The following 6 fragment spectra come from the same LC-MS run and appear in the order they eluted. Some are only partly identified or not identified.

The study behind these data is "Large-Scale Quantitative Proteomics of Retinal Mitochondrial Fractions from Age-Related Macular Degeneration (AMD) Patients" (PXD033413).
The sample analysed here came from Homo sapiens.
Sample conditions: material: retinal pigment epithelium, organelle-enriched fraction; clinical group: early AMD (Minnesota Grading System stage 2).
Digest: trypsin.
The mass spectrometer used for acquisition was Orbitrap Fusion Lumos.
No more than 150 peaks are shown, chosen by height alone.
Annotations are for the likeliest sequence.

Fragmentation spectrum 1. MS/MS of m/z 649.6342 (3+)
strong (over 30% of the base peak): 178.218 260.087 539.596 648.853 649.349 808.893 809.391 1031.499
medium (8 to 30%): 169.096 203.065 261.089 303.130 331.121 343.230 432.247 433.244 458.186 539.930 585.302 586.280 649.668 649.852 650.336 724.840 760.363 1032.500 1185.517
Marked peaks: none made
Rank 1: none found

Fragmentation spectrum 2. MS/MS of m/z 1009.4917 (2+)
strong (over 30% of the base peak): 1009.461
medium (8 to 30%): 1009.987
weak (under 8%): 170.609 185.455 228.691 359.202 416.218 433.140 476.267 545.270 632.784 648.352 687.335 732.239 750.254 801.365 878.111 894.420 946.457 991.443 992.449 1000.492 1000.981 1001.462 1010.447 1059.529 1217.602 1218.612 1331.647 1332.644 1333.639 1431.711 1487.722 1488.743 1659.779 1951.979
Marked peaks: 359.202 (y3), 416.218 (b4), 545.270 (y5), 687.335 (b7), 801.365 (b8), 946.457 (y9), 1000.492 (precursor-18^2), 1000.981 (precursor-17^2), 1059.529 (y10), 1217.602 (y12), 1218.612 (y12+i), 1331.647 (y13), 1332.644 (y13+i), 1333.639 (y13+2i), 1487.722 (y15), 1659.779 (b17)
Rank 1: KGTEN(+0.98)GVNGTLTSNVADSPR [70%]; alternatively KGTENGVN(+0.98)GTLTSNVADSPR [15%]
From protein: Translocating chain-associated membrane protein 1 (TRAM1, Q15629); Position in protein: 348-367

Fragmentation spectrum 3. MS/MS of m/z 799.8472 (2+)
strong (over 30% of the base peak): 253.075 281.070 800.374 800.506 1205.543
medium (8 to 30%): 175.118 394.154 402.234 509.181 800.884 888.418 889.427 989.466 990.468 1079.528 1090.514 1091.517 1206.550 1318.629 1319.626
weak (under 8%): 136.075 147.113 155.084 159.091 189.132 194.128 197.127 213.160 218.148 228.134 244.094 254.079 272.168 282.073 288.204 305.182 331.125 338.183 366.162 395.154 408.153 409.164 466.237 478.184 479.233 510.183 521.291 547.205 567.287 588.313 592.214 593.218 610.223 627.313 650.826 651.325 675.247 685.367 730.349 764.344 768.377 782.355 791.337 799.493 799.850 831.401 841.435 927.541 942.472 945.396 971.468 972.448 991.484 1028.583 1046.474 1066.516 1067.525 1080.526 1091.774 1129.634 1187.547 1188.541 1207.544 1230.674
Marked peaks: 136.075 (imm Y), 175.118 (y1), 253.075 (a2), 254.079 (a2+i), 281.070 (b2), 282.073 (b2+i), 338.183 (y2), 366.162 (a3), 394.154 (b3), 395.154 (b3+i), 466.237 (y3), 509.181 (b4), 510.183 (b4+i), 567.287 (y4), 592.214 (b5-18), 593.218 (b5-18+i), 610.223 (b5), 730.349 (y5), 791.337 (precursor-17^2), 799.850 (precursor^2), 831.401 (y6), 888.418 (y7), 889.427 (y7+i), 972.448 (y8-17), 989.466 (y8), 990.468 (y8+i), 1090.514 (y9), 1091.517 (y9+i), 1205.543 (y10), 1206.550 (y10+i), 1207.544 (y10+2i), 1318.629 (y11), 1319.626 (y11+i)
Rank 1: C(+39.99)HLDTTGTYTQYR [75%]

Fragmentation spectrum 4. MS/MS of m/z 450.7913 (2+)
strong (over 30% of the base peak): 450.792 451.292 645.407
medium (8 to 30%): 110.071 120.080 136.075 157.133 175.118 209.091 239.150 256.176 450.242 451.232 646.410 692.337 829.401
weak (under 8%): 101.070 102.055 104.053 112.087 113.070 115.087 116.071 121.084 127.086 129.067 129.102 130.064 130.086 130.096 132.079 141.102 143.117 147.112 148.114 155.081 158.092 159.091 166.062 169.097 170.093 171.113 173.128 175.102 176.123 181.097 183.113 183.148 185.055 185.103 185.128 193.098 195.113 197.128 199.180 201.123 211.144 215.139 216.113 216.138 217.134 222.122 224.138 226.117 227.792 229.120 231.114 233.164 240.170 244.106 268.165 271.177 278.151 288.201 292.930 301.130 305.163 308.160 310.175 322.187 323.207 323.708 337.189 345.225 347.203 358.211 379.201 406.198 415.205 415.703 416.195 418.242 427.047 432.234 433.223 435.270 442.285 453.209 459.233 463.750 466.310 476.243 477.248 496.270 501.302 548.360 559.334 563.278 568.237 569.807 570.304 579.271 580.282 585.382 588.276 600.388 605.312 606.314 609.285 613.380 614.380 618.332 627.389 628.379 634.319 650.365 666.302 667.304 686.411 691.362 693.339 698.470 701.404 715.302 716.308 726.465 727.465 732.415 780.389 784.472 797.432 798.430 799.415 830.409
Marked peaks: 112.087 (imm R-17), 120.080 (imm F), 121.084 (imm F+i), 158.092 (y1-17), 175.118 (y1), 176.123 (y1+i), 239.150 (b2-17), 256.176 (b2), 271.177 (y2-17), 288.201 (y2), 323.207 (y5^2), 323.708 (y5^2+i), 358.211 (internal PLF), 418.242 (y3-17), 435.270 (y3), 450.792 (precursor^2), 451.292 (precursor^2+i), 466.310 (b4), 585.382 (a5), 613.380 (b5), 614.380 (b5+i), 628.379 (y5-17), 645.407 (y5), 646.410 (y5+i), 698.470 (a6), 726.465 (b6), 727.465 (b6+i)
Rank 1: VRPLFLR [85%]
Modifications: none; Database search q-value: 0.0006; From protein: Receptor expression-enhancing protein 6 (REEP6, Q96HR9); Position in protein: 140-146; Order taken from the database: V1-R2, P3-L4

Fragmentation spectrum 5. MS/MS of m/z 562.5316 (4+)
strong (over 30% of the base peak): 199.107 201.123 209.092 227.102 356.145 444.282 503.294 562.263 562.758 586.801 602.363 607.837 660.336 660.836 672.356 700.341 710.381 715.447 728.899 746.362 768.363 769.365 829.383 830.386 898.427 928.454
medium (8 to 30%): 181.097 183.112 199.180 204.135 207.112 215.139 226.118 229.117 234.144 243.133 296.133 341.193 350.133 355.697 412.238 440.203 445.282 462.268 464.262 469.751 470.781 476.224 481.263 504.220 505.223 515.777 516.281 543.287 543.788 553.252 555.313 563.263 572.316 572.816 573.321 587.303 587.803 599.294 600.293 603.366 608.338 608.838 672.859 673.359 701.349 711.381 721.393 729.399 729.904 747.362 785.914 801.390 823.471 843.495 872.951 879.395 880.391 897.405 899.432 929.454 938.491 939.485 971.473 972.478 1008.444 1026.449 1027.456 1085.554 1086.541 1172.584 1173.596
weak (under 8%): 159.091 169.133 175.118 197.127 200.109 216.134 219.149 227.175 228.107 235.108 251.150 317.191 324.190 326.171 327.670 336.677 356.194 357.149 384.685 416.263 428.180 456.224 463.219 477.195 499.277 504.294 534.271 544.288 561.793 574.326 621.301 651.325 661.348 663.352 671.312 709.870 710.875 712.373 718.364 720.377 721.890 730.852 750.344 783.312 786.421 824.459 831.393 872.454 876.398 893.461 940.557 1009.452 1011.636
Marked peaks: 181.097 (a2), 209.092 (b2), 216.134 (y2-18), 234.144 (y2), 296.133 (internal SAH), 326.171 (internal PVE), 350.133 (internal SFD), 355.697 (y6^2), 412.238 (y7^2), 444.282 (y4), 445.282 (y4+i), 463.219 (internal EVFS), 469.751 (y8^2), 476.224 (a5), 504.220 (b5), 505.223 (b5+i), 543.287 (y9^2), 543.788 (y9^2+i), 544.288 (y9^2+2i), 555.313 (y5-18), 586.801 (y10^2), 587.303 (y10^2+i), 587.803 (y10^2+2i), 651.325 (y17^3), 660.336 (y11^2), 660.836 (y11^2+i), 700.341 (b7), 701.349 (b7+i), 709.870 (y12^2), 710.381 (y6), 711.381 (y6+i), 801.390 (a8), 823.471 (y7), 829.383 (b8), 830.386 (b8+i), 831.393 (b8+2i), 872.454 (y15^2), 872.951 (y15^2+i), 928.454 (b9), 929.454 (b9+i), 938.491 (y8), 1085.554 (y9), 1172.584 (y10), 1173.596 (y10+i)
Rank 1: (-18.01)-EPSAHPVEVFSFDLHEPLSK [55%]

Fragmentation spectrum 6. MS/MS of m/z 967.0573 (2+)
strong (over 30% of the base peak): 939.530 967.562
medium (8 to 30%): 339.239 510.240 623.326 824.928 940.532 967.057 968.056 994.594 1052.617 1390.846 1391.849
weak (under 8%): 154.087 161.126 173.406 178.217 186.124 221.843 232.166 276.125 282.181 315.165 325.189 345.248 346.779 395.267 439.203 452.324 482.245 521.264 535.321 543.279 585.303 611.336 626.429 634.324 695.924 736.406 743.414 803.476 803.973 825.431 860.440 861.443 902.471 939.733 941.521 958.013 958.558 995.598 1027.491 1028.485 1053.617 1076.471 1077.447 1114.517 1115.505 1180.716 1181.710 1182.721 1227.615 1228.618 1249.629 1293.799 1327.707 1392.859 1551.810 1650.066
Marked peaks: 282.181 (internal API), 339.239 (internal PIK), 452.324 (internal PIKI), 543.279 (b6), 695.924 (y13^2), 743.414 (y7), 803.476 (y16^2), 803.973 (y16^2+i), 939.530 (y9), 940.532 (y9+i), 958.558 (precursor-17^2), 994.594 (b10), 995.598 (b10+i), 1052.617 (y10), 1053.617 (y10+i), 1180.716 (y11), 1181.710 (y11+i), 1182.721 (y11+2i), 1293.799 (y12), 1390.846 (y13), 1391.849 (y13+i), 1392.859 (y13+2i)
Rank 1: VLDSGAPIKIPVGPE(+14.02)TLGR [25%]; alternatively VLDSGAPIKIPVGPETLGR(+14.02) [10%]